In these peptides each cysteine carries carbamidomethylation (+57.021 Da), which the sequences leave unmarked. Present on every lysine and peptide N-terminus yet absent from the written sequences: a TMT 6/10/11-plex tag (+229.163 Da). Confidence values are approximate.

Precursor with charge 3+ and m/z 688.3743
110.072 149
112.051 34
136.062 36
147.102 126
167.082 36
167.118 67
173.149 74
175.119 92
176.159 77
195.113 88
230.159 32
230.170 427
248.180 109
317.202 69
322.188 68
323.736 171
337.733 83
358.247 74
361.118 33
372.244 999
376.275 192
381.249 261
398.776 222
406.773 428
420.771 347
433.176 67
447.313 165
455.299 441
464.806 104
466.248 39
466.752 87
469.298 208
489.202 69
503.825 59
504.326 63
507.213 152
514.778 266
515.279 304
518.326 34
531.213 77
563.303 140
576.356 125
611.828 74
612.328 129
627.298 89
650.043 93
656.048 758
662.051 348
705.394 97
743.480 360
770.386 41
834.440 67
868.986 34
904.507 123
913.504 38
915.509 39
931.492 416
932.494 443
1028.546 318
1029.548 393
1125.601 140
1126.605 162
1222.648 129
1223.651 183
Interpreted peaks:
mz,ion
230.170,tag ion
317.202,b1
337.733,b2 2+
372.244,b3-H3PO4 2+
376.275,y1
420.771,b4-H3PO4 2+
447.313,y2
466.248,y6 2+
469.298,b5-H3PO4 2+
514.778,y7 2+
515.279,y7 2+ 13C
563.303,y8 2+
576.356,y3
611.828,y9 2+
705.394,y4
743.480,b3-H3PO4
834.440,y5
931.492,y6
932.494,y6 13C
1028.546,y7
1029.548,y7 13C
1125.601,y8
1126.605,y8 13C
1222.648,y9
1223.651,y9 13C
Peptide candidates:
#1 SKS(ph)PPPPEEEAK, 0.99
Mods: phosphorylation on S3 | Formula: C80[13C]12H151N17[15N]3O30P | Calculated mass: 2062.0956 Da | Precursor error: +2.6 ppm | Matched intensity: 55% | Taxon: Mus musculus | Measured neutral mass: 2062.101 Da

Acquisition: In terms of species, the sample is from Mus musculus. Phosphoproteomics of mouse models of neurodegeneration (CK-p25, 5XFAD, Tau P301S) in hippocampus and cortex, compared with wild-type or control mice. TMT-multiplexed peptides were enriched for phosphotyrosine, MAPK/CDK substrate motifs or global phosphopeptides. Experimental condition: method: TMT labelled, phosphopeptide enrichment, LC-MS/MS. Proteolytic enzyme: trypsin. Fragmentation by HCD.